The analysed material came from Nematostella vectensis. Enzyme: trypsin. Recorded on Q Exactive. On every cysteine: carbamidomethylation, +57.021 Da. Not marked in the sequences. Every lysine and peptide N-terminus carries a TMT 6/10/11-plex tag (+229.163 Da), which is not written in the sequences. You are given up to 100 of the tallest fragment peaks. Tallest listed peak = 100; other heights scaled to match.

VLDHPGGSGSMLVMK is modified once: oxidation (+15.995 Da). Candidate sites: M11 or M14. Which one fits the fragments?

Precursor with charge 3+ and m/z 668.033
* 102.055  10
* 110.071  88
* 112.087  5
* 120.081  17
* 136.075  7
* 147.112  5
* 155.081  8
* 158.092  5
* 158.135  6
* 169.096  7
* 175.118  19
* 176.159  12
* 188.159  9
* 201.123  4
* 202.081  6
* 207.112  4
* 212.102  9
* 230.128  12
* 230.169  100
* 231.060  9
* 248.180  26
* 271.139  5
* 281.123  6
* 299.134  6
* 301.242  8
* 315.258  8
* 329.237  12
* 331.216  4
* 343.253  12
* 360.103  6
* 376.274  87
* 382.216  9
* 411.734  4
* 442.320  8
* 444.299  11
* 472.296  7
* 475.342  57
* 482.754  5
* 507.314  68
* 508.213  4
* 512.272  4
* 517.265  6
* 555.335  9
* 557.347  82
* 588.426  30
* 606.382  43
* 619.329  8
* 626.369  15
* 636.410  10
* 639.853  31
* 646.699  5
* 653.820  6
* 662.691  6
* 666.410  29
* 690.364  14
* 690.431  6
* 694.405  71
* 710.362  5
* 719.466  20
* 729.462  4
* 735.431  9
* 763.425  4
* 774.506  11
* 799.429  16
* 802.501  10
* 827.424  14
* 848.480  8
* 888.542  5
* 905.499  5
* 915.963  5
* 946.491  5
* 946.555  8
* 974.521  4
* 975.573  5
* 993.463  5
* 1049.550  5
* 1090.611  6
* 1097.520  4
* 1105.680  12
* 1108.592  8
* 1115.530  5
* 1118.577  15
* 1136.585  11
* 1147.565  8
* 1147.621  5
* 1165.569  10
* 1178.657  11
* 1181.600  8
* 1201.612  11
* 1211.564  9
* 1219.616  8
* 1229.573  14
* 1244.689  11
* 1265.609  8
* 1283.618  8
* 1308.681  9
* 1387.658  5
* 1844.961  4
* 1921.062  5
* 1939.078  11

Site assignment: M11 (VLDHPGGSGSM[Oxidation]LVMK). Supporting ion data: y2 at 507.314, y3 at 606.382 and y4 at 719.466. Fit: M11, not M14.

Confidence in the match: very high, 99%
Peak annotations:
376.27  y1
507.31  y2
606.38  y3
719.47  y4
1308.68  y11
329.24  b1
442.32  b2
557.35  b3
694.41  b4
848.48  b6
905.50  b7
1049.55  b9
1136.59  b10
1283.62  b11
802.50  y5-CH4SO
946.56  y7-CH4SO
1090.61  y9-CH4SO
1244.69  y11-CH4SO
974.52  b8-H2O
1118.58  b10-H2O
1219.62  b11-CH4SO
1265.61  b11-H2O
301.24  a1
666.41  a4
1108.59  a10
646.70  precursor-CH4SO^3
202.08  internal GGS
212.10  internal PGG
299.13  internal PGGS
110.07  immonium H
230.17  cleaved tag